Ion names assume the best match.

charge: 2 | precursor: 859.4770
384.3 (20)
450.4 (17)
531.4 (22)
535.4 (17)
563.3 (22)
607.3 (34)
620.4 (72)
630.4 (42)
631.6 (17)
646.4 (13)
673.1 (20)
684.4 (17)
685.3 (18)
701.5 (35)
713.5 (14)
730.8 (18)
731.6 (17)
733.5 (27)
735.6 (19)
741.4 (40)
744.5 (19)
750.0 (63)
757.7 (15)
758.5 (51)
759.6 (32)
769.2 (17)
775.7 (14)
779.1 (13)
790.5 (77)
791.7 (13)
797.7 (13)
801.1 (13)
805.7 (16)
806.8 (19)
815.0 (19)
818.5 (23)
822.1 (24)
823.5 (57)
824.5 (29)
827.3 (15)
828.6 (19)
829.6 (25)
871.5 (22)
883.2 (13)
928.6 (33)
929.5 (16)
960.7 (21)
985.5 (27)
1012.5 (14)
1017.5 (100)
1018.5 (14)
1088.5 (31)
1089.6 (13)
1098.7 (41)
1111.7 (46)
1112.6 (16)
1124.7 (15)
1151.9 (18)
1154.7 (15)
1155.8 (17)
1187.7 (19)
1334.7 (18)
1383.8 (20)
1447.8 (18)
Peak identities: 450.4 y4; 563.3 y5 +L; 620.4 y6 +G; 733.5 y7 +I; 790.5 y8 +G; 960.7 y10 +LG; 1017.5 y11 +G; 1088.5 y12 +A; 1187.7 y13 +V; 1334.7 y14 +F; 1447.8 y15 +I; 384.3 b3 +[+57.0215]-NVI; 531.4 b4 +F; 630.4 b5 +V; 701.5 b6 +A; 758.5 b7 +G; 871.5 b8 +L; 928.6 b9 +G; 985.5 b10 +G; 1098.7 b11 +I; 1155.8 b12 +G; 1383.8 b14 +LD; 684.4 b6-NH3; 741.4 b7-NH3; 759.6 b7 13C; 791.7 y8 13C; 929.5 b9 13C; 1018.5 y11 13C; 1089.6 y12 13C
Candidate: [+57.0215]-NVIFVAGLGGIGLDTSK
Chance of being right: 75%
Other contenders: none close
Precursor neutral mass: 1716.939 Da

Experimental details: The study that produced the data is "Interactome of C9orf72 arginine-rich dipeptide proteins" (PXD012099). Species sampled: Drosophila melanogaster. Conditions of this sample: material: brain (adult neurons); genotype: elavGS-driven polyPR (90-100 repeats) with GSTAP tag; treatment: bait: polyPR; extract: tandem affinity purification (GSTAP). The protease here was trypsin. The spectra come from LTQ Orbitrap Velos, and fragmentation was by CID. Fragment masses are of low resolution, good to about 0.5 m/z.